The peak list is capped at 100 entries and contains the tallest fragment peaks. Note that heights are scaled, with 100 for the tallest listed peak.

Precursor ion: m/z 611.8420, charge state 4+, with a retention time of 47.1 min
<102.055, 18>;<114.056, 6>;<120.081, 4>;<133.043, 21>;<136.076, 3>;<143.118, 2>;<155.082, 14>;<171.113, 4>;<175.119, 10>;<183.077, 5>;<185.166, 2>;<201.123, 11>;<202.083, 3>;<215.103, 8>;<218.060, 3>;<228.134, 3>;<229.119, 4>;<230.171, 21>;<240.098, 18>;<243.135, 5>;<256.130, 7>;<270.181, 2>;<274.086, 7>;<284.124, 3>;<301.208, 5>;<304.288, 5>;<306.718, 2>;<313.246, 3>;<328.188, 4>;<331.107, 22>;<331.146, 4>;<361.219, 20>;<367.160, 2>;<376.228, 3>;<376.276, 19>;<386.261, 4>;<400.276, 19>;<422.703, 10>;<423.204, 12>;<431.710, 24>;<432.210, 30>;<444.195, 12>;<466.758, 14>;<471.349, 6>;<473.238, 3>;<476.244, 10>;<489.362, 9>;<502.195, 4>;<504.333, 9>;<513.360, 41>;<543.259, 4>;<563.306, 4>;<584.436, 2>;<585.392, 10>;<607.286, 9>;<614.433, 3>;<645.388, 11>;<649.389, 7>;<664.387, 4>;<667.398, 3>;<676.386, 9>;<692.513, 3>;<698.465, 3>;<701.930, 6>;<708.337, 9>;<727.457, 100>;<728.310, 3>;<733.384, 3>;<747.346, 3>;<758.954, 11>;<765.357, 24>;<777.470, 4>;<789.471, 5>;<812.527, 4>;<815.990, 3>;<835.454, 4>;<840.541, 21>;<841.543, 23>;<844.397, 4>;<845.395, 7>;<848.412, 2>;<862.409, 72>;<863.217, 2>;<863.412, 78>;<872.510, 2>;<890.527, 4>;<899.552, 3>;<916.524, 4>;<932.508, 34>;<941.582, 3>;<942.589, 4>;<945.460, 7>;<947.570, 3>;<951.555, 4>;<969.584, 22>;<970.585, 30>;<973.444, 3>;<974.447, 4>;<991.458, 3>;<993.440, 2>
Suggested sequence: (ac)-AC(cam)GLVASNLNLK(tmt)PGEC(cam)LK(tmt)
Match confidence: 0.99
Modified residues: acetylation on the N-terminus, carbamidomethylation on C2, a TMT 6/10/11-plex tag on K12, carbamidomethylation on C16 and a TMT 6/10/11-plex tag on K18
Chemical formula: C100[13C]8H184N26[15N]2O31S2
Monoisotopic mass: 2443.3333 Da
Precursor mass error: +2.3 ppm
Share of listed intensity explained: 22%
Bonds covered: 14 of 17
Source protein: Galectin-1 (Lgals1, P11762)
Residues: 2-19
Stretches of unproven order: A6-S7, N8-L9, G14-E15
Peak assignments: 102.055 is imm(E), 114.056 is b(1), 133.043 is imm(C(cam)), 230.171 is whole tag, 274.086 is b(2), 331.107 is b(3), 376.276 is y(1), 444.195 is b(4), 466.758 is y(6)^2, 471.349 is y(2)-18, 489.362 is y(2), 543.259 is b(5), 645.388 is y(7)^2, 649.389 is y(3), 701.930 is y(8)^2, 758.954 is y(9)^2, 835.454 is y(5), 872.510 is y(11)^2, 932.508 is y(6), 951.555 is y(13)^2
Another precursor seems to contribute: (tmt)-AVLVDLEPGTMDSVR (3+), giving 175.119 is y(1), 361.219 is y(3), 400.276 is b(2), 476.244 is y(4), 513.360 is b(3), 607.286 is y(5), 708.337 is y(6), 727.457 is b(5), 765.357 is y(7), 840.541 is b(6), 862.409 is y(8), 969.584 is b(7), 991.458 is y(9)

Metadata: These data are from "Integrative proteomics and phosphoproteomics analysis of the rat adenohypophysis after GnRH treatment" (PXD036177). The sample was sourced from Rattus norvegicus. Digestion protease: trypsin. Instrument: Q Exactive HF, HCD.